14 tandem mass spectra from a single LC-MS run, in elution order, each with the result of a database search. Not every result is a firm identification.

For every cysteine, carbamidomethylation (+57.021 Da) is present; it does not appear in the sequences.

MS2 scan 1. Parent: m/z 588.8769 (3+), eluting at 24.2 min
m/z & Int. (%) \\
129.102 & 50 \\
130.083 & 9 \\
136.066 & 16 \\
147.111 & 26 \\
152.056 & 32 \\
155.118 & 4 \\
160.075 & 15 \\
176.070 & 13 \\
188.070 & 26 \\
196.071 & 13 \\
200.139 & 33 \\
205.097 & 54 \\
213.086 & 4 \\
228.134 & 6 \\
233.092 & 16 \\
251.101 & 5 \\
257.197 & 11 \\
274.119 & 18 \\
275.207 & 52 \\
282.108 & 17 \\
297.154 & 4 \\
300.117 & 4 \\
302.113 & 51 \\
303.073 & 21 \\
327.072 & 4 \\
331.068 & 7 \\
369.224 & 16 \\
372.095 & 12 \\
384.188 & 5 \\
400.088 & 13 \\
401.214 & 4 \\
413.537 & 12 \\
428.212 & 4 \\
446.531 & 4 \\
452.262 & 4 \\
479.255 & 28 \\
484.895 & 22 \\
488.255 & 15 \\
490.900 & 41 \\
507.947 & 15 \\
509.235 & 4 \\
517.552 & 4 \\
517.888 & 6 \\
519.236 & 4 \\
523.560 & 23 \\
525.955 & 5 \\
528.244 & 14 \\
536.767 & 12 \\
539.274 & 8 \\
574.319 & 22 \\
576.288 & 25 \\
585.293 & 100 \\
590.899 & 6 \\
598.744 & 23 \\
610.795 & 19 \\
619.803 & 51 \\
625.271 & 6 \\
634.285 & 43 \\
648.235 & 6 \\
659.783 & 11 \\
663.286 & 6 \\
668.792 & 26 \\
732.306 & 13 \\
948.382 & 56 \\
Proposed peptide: S[+79.9663]YS[+79.9663]PDGKES[+79.9663]PSDKK
Confidence: good, 95%
Molecular formula: C64H104N17O35P3; Monoisotopic mass: 1763.6094 Da; Matched intensity: 40%
Peak labels:
y11-H3PO4 2+: 585.293
y2: 275.207
y1-H2O: 129.102
y11 2+: 634.285
y9-H3PO4 2+: 479.255
y1: 147.111
y12-H3PO4 2+: 668.792
y5: 574.319
a2: 303.073
int. PSD-H2O: 282.108
b2-H3PO4: 233.092
y9 2+: 528.244
b3-H3PO4: 400.088
y10-H3PO4 2+: 536.767
y2-H2O: 257.197
b2: 331.068
y11-H2O 2+: 625.271
int. PSD: 300.117
y9-H2O 2+: 519.236
int. PSDK: 428.212

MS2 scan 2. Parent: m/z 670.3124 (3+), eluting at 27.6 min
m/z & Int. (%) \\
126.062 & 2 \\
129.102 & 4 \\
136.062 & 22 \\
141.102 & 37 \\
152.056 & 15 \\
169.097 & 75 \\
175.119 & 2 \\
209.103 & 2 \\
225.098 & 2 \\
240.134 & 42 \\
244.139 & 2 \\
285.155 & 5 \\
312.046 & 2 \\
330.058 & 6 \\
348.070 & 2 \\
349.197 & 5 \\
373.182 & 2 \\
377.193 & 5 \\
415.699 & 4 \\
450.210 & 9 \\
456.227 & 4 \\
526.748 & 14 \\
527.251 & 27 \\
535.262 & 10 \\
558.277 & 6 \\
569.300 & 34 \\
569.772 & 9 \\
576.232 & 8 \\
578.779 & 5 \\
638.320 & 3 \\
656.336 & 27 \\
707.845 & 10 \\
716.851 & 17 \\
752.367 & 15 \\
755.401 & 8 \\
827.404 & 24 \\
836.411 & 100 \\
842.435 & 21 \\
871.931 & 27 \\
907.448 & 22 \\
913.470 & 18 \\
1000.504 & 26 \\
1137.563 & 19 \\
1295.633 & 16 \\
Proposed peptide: PAAPAAHSAHSASVSPVES[+79.9663]R
Confidence: firm, 98%
Molecular formula: C81H130N27O31P; Monoisotopic mass: 2007.9164 Da; Matched intensity: 77%
Peak labels:
y17-H3PO4 2+: 836.411
b2: 169.097
b3: 240.134
a2: 141.102
y5-H3PO4: 569.300
y6-H3PO4: 656.336
y18-H3PO4 2+: 871.931
y10-H3PO4: 1000.504
y19-H3PO4 2+: 907.448
y8-H3PO4: 842.435
y11-H3PO4: 1137.563
y9-H3PO4: 913.470
y14-H3PO4 2+: 716.851
y13-H3PO4: 1295.633
y15-H3PO4 2+: 752.367
b12 2+: 535.262
b13-H2O 2+: 569.772
y7-H3PO4: 755.401
b13 2+: 578.779
y5-H3PO4 2+: 285.155
int. PAAH: 377.193
b10 2+: 456.227
int. HS: 225.098
y1: 175.119
y3-H3PO4: 373.182
int. AH: 209.103
y2-H3PO4: 244.139

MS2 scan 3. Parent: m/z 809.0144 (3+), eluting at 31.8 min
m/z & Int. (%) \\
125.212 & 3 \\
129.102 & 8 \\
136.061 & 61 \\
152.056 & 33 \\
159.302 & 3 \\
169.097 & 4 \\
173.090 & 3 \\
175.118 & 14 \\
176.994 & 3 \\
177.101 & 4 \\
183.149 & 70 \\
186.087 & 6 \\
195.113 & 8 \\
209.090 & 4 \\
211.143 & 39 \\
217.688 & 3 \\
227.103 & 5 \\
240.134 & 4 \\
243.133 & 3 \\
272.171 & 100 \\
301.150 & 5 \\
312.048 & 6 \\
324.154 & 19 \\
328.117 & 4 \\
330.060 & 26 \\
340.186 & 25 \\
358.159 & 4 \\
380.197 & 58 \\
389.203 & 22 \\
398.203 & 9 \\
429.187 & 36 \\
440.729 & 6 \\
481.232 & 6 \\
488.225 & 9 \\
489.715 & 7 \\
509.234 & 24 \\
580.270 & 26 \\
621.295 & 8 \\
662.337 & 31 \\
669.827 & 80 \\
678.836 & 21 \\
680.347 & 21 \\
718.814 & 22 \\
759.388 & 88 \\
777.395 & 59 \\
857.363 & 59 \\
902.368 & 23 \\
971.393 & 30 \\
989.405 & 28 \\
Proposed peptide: PLEGSSSEDSPPEGQAPPSHS[+79.9663]PR
Confidence: fair, 70%
Could also be: PLEGSSSEDSPPEGQAPPS[+79.9663]HSPR, speculative, 15%
These differ only in where the modification sits.
Peak labels (first sequence):
y2: 272.171
y7-H3PO4: 759.388
y13-H3PO4 2+: 669.827
a2: 183.149
y7: 857.363
y7-H3PO4 2+: 380.197
b2: 211.143
y7 2+: 429.187
y6-H3PO4: 662.337
y18 2+: 971.393
b10: 989.405
int. PPEGQA: 580.270
b3: 340.186
int. PPEGQ: 509.234
b9: 902.368
y13 2+: 718.814
int. PPE: 324.154
y1: 175.118
int. PP: 195.113
y12-H3PO4 2+: 621.295
int. GQ: 186.087
int. PE: 227.103
int. PE-H2O: 209.090
int. AP: 169.097
int. LE: 243.133

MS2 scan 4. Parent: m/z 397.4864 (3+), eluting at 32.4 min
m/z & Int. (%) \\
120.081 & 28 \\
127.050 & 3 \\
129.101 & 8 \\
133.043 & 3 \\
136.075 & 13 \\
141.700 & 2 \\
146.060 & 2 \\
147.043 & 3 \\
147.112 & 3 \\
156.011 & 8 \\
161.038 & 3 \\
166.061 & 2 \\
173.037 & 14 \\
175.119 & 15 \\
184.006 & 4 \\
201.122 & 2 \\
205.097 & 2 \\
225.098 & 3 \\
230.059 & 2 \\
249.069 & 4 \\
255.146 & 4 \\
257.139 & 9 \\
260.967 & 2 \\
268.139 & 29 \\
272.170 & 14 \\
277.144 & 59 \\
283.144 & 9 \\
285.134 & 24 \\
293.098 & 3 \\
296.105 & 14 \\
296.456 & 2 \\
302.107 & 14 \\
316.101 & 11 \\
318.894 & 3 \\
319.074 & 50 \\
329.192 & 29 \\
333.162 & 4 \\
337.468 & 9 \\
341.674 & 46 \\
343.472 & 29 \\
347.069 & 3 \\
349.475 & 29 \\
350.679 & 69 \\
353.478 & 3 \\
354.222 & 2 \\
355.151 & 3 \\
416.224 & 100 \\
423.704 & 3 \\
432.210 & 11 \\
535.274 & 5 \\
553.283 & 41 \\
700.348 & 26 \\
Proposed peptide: S[+79.9663]CYFHSGPR
Confidence: firm, 99%
Molecular formula: C48H68N15O17PS; Monoisotopic mass: 1189.4376 Da; Matched intensity: 68%; Cleavage: one end was not made by the enzyme
Peak labels:
y4: 416.224
y6 2+: 350.679
y5 2+: 277.144
y6-H2O 2+: 341.674
y5: 553.283
y5-H2O 2+: 268.139
y3: 329.192
immonium F: 120.081
y6: 700.348
int. FH: 285.134
y1: 175.119
y2: 272.170
immonium Y: 136.075
y7 2+: 432.210
int. FH-CO: 257.139
y5-H2O: 535.274
y2-NH3: 255.146
int. HS: 225.098
immonium C(cam): 133.043
b2-H3PO4: 230.059

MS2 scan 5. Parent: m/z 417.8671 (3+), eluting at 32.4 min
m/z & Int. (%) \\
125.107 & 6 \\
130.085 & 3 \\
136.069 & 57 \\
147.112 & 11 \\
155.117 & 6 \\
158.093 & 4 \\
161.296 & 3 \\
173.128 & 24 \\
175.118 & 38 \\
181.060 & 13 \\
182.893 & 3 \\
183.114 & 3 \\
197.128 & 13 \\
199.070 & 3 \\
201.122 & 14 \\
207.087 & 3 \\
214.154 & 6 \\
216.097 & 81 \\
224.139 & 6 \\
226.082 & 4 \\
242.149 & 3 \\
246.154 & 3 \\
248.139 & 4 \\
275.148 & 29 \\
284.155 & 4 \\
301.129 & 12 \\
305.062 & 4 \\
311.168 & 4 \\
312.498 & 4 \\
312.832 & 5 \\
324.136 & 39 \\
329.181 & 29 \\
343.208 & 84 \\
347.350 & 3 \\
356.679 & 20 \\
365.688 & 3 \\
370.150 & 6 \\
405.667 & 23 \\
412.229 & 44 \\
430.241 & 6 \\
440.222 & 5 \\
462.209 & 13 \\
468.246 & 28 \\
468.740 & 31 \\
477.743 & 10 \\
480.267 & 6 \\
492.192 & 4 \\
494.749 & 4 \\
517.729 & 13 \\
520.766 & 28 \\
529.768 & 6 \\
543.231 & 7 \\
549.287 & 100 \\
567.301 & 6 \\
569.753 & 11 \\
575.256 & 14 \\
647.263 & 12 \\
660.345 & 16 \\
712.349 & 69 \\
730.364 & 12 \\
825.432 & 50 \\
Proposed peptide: LSQLYHS[+79.9663]PAR
Confidence: firm, 99%
Molecular formula: C52H83N16O18P; Monoisotopic mass: 1250.5809 Da; Matched intensity: 71%; Cleavage: one end was not made by the enzyme
Peak labels:
y5-H3PO4: 549.287
y3: 343.208
int. SQ: 216.097
y6-H3PO4: 712.349
y7-H3PO4: 825.432
y4-H3PO4: 412.229
y5 2+: 324.136
y1: 175.118
y5-H3PO4 2+: 275.148
b3: 329.181
y9-H3PO4 2+: 520.766
a2: 173.128
y6 2+: 405.667
y6-H3PO4 2+: 356.679
b2: 201.122
y7 2+: 462.209
y8-NH3 2+: 517.729
y5: 647.263
int. YH: 301.129
y9 2+: 569.753
int. QL-CO: 214.154
y4-H2O: 492.192
y1-NH3: 158.093
b3-H2O: 311.168
int. HS[+79.9663]: 305.062
y2: 246.154
int. QL: 242.149
b2-H2O: 183.114

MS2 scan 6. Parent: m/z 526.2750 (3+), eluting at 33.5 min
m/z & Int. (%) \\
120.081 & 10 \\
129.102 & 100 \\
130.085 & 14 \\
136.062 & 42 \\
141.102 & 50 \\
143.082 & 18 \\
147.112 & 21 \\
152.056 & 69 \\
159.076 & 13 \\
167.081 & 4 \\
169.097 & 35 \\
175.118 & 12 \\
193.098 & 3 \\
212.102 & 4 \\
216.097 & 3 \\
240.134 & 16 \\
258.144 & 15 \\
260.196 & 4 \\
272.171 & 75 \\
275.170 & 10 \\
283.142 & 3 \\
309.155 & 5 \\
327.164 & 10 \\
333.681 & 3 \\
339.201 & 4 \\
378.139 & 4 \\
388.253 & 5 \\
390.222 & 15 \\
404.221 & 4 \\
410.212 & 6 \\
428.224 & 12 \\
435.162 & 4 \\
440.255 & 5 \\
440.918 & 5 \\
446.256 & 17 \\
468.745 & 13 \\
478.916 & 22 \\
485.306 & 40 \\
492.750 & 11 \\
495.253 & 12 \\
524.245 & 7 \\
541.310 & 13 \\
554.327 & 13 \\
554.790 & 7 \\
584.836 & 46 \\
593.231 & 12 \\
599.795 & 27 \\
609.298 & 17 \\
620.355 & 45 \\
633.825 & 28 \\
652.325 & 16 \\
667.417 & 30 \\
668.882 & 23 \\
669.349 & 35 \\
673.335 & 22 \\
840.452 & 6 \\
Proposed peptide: AAPASASQKLS[+79.9663]PLQK
Confidence: firm, 98%
Molecular formula: C65H114N19O24P; Monoisotopic mass: 1575.8022 Da; Matched intensity: 48%; Cleavage: one end was not made by the enzyme
Peak labels:
y1-H2O: 129.102
y11-H3PO4 2+: 584.836
y12-H3PO4 2+: 620.355
y4: 485.306
y12 2+: 669.349
y6-H3PO4: 667.417
y11 2+: 633.825
y13-H3PO4 2+: 668.882
y13 3+: 478.916
y1: 147.112
b2: 143.082
b3: 240.134
y2-NH3: 258.144
y1-NH3: 130.085
y5-H3PO4: 554.327
int. APAS: 327.164
y2: 275.170
y9 2+: 554.790
y3: 388.253
int. PLQ: 339.201
int. LS[+79.9663]P: 378.139

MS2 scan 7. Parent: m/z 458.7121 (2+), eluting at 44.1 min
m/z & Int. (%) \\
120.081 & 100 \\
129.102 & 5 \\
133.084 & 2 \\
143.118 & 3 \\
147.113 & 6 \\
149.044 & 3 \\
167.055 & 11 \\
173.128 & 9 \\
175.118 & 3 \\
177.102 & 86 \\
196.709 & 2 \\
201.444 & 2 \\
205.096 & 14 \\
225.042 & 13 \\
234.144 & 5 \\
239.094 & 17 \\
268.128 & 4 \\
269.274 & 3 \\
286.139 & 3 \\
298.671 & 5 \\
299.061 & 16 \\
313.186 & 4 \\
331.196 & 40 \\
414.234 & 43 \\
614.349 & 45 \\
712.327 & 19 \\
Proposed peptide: GFSLT[+79.9663]PSK
Confidence: good, 85%
Could also be: GFS[+79.9663]LTPSK, speculative, 15%
These differ only in where the modification sits.
Molecular formula: C38H62N9O15P; Monoisotopic mass: 915.4103 Da; Matched intensity: 79%; Cleavage: one end was not made by the enzyme
Peak labels (first sequence):
immonium F: 120.081
a2: 177.102
y6-H3PO4: 614.349
y4-H3PO4: 414.234
y3: 331.196
y6: 712.327
b2: 205.096
y1: 147.113
y2: 234.144
y1-H2O: 129.102
y3-H2O: 313.186

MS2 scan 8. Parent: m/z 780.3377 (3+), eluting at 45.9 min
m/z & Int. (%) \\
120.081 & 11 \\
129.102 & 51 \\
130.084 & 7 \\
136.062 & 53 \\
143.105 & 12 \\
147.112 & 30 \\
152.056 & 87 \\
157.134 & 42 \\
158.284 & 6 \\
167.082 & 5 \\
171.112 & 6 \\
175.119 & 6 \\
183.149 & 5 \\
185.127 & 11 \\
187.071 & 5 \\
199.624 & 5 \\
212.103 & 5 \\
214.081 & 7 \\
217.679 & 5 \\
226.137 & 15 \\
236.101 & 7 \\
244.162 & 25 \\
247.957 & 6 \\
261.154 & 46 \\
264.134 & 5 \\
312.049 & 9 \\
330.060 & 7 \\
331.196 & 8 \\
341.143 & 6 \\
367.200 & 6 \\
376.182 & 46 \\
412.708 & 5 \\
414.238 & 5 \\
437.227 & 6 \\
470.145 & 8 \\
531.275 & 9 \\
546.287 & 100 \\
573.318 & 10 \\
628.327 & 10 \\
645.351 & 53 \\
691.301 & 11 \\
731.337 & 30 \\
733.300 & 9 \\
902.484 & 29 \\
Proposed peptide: AIS[+79.9663]GHLDSDDDSGSGSLVGIDNK
Confidence: speculative, 30%
Could also be: AISGHLDS[+79.9663]DDDSGSGSLVGIDNK, speculative, 20%; AISGHLDSDDDS[+79.9663]GSGSLVGIDNK, speculative, 20%; AISGHLDSDDDSGS[+79.9663]GSLVGIDNK, speculative, 15%
These differ only in where the modification sits.
Peak labels (first sequence):
y5: 546.287
y6: 645.351
y1-H2O: 129.102
y2: 261.154
y3: 376.182
a2: 157.134
y1: 147.112
y9: 902.484
b2: 185.127
y6-NH3: 628.327
y1-NH3: 130.084
int. GI: 171.112
y8-H2O 2+: 414.238

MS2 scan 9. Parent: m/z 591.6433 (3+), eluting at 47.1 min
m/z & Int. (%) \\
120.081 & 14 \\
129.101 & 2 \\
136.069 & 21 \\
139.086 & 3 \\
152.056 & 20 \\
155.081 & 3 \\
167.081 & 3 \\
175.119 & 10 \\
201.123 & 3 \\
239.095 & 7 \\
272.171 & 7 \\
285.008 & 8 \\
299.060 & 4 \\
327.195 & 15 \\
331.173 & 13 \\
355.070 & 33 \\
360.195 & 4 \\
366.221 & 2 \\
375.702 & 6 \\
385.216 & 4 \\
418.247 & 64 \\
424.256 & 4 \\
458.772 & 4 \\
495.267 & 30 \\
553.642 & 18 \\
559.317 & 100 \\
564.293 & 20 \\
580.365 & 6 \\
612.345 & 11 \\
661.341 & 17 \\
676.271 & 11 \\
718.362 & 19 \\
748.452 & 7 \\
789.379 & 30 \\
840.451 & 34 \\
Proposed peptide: RIDLNLDIS[+79.9663]PQRPR
Confidence: good, 90%
Molecular formula: C72H126N25O25P; Monoisotopic mass: 1771.9094 Da; Matched intensity: 26%
Peak labels:
y7-H3PO4 2+: 418.247
b7: 840.451
y5 2+: 327.195
b5: 612.345
y1: 175.119
y2: 272.171
b3: 385.216

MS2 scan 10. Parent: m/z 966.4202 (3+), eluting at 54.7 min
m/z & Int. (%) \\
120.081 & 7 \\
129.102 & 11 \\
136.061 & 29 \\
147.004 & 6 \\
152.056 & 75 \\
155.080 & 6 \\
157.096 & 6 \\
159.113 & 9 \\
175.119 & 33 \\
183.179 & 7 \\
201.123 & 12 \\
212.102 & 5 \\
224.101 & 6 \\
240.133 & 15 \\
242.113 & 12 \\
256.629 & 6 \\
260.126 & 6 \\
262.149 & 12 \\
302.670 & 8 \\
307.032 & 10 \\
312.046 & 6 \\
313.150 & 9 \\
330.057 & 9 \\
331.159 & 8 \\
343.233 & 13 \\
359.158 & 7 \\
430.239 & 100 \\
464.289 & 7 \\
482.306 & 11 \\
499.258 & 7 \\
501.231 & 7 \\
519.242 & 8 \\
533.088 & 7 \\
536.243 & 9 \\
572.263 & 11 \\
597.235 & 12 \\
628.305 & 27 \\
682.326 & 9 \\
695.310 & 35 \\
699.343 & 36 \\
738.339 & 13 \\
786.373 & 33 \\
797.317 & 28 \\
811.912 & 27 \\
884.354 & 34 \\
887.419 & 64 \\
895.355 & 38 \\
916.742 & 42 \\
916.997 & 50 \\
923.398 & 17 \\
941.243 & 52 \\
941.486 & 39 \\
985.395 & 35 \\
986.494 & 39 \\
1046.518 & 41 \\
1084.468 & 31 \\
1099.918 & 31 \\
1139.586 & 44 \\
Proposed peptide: GTTATSAQAN[+0.9840]STPTSVAS[+79.9663]VVTSAES[+79.9663]PASR
Confidence: fair, 70%
Could also be: GTTATSAQ[+0.9840]ANSTPTSVAS[+79.9663]VVTSAES[+79.9663]PASR, speculative, 15%
Peak labels (first sequence):
y4: 430.239
y9-H3PO4: 887.419
y10-H3PO4: 986.494
y7-H3PO4: 699.343
y9: 985.395
y8: 884.354
y8-H3PO4: 786.373
y1: 175.119
y10: 1084.468
y7: 797.317
y6-H3PO4: 628.305
b3-H2O: 242.113
y2: 262.149
y5: 597.235
int. VT: 201.123
b7-H2O: 572.263
b4-H2O: 313.150
b4: 331.159
b6: 519.242
y5-H3PO4: 499.258
b6-H2O: 501.231
b3: 260.126

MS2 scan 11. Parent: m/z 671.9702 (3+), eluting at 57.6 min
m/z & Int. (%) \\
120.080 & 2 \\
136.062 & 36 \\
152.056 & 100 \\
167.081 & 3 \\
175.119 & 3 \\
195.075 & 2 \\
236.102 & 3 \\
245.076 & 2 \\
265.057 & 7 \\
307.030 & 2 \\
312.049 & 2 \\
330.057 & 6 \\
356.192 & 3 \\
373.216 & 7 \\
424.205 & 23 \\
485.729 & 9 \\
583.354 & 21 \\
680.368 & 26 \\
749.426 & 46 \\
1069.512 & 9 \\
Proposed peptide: S[+79.9663]PS[+79.9663]PLRGNVVPS[+79.9663]PLPTR
Confidence: good, 90%
Molecular formula: C78H135N24O32P3; Monoisotopic mass: 2012.8887 Da; Matched intensity: 42%
Peak labels:
y7-H3PO4: 749.426
y7 2+: 424.205
y5: 583.354
b10-H3PO4: 1069.512
b9-H3PO4 2+: 485.729
b2: 265.057
y3: 373.216
y3-NH3: 356.192
y1: 175.119
b2-H3PO4: 167.081

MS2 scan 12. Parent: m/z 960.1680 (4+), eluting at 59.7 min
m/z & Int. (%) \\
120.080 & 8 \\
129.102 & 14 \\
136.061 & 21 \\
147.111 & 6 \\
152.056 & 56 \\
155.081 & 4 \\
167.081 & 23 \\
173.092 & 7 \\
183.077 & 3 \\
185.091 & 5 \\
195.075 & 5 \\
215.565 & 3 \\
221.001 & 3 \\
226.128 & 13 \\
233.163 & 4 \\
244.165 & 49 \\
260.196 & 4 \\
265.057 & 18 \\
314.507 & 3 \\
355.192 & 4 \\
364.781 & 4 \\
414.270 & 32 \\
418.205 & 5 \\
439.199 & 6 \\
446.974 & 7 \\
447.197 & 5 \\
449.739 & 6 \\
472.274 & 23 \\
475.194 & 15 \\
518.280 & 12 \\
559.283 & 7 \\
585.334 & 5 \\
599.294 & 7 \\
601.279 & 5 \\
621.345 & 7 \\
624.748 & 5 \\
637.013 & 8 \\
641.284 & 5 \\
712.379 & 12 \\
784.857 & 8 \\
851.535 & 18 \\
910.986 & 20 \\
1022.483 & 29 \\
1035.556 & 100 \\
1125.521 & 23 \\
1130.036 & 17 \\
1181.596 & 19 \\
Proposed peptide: EAPS[+79.9663]PLMIHS[+79.9663]PQMSQFQSLTHQS[+79.9663]PPQQNVQPK
Confidence: tentative, 40%
Could also be: EAPS[+79.9663]PLMIHS[+79.9663]PQMSQFQSLT[+79.9663]HQSPPQQNVQPK, speculative, 5%
These differ only in where the modification sits.
Peak labels (first sequence):
y9: 1035.556
y2: 244.165
y17 2+: 1022.483
y19 2+: 1130.036
int. PS[+79.9663]PL: 475.194
y1-H2O: 129.102
y9 2+: 518.280
y13 2+: 784.857
immonium F: 120.080
a2: 173.092
y1: 147.111
y5: 585.334
y3-NH3: 355.192
b2-H2O: 183.077

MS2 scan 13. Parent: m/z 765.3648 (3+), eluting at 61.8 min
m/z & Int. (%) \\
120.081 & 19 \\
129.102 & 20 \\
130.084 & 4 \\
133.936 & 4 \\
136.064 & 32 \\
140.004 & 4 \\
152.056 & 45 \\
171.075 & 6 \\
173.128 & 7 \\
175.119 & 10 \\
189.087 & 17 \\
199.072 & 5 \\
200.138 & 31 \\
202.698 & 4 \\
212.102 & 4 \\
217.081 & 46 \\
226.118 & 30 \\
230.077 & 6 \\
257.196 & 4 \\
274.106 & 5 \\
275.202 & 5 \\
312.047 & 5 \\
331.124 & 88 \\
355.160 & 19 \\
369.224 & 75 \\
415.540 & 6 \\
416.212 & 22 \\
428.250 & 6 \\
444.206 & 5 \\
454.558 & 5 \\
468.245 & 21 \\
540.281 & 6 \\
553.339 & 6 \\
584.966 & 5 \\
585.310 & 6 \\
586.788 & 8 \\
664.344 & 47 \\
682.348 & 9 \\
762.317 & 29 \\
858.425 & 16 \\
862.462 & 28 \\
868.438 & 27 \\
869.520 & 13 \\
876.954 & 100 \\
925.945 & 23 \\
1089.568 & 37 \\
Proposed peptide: SENIPQELLSNLGHPES[+79.9663]PPR
Confidence: good, 90%
Molecular formula: C95H153N28O36P; Monoisotopic mass: 2293.0740 Da; Matched intensity: 62%; Cleavage: one end was not made by the enzyme
Peak labels:
y16-H3PO4 2+: 876.954
b3: 331.124
y3: 369.224
y6-H3PO4: 664.344
b2: 217.081
int. PQ: 226.118
y6: 762.317
y16 2+: 925.945
a4: 416.212
int. IPQE: 468.245
int. PQE: 355.160
a2: 189.087
y8-H3PO4: 858.425
y1: 175.119
y11-H3PO4 2+: 586.788
int. LLSN: 428.250
b4: 444.206
b2-H2O: 199.072

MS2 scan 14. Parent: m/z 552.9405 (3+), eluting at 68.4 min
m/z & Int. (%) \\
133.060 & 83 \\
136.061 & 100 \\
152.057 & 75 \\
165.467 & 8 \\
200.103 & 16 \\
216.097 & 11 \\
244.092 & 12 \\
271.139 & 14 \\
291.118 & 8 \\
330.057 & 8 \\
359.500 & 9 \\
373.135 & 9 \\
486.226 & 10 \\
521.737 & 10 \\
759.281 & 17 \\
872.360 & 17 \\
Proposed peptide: NEEDAAELVALAQAVN
Confidence: good, 90%
Molecular formula: C69H113N19O28; Monoisotopic mass: 1655.8002 Da; Matched intensity: 40%; Cleavage: one end was not made by the enzyme
Peak labels:
y1: 133.060
b8: 872.360
b7: 759.281
int. AQA: 271.139
b2: 244.092
a2: 216.097
b3: 373.135

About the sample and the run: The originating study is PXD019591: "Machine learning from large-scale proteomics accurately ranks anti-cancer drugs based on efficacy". This one is from Homo sapiens. Experimental condition: material: cancer cell line. Digest: trypsin. Mass spectrometer: Q Exactive Plus.